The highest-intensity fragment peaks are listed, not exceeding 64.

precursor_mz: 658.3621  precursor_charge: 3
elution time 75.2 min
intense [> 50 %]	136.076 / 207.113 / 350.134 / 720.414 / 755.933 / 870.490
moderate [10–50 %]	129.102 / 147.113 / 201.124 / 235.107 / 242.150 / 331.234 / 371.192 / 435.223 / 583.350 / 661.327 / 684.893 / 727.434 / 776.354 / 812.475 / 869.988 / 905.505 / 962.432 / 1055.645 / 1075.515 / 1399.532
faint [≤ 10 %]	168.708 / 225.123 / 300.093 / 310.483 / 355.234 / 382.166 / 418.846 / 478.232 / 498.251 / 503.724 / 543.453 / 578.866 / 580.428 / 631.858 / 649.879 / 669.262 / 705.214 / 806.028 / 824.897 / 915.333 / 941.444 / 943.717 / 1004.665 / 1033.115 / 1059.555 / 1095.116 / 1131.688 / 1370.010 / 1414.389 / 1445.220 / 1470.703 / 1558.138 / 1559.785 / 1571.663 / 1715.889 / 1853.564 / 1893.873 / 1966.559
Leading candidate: YADLAAANQTVKPVAEAIK
Est. probability: 99%
Not ruled out: n/a
Formula: C88H145N23O28 | Monoisotopic mass: 1972.0629 Da | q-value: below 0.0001 | From protein: Pyrroline-5-carboxylate reductase catalytic N-terminal domain-containing protein (CHLRE_14g631600v5, A8IUR7)
Fragment ions:
* 129.10 = y1-18
* 136.08 = immonium Y
* 147.11 = y1
* 201.12 = int. TV
* 207.11 = a2
* 235.11 = b2
* 331.23 = y3
* 350.13 = b3
* 371.19 = int. ADLA
* 583.35 = y11-18(2+)
* 684.89 = y13(2+)
* 720.41 = y14(2+)
* 727.43 = y7
* 755.93 = y15(2+)
* 812.48 = y16(2+)
* 869.99 = y17(2+)
* 870.49 = y17(2+) isotope
* 905.51 = y18(2+)
* 1055.65 = y10

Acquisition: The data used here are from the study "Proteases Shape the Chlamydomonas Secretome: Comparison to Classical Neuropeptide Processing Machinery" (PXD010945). The specimen is from Chlamydomonas reinhardtii. Sample details: material: soluble secretome of mating gametes; extract: SDS-PAGE gel slice, tryptic digest. Proteolysis was carried out with trypsin. Mass spectrometer used: Orbitrap Fusion.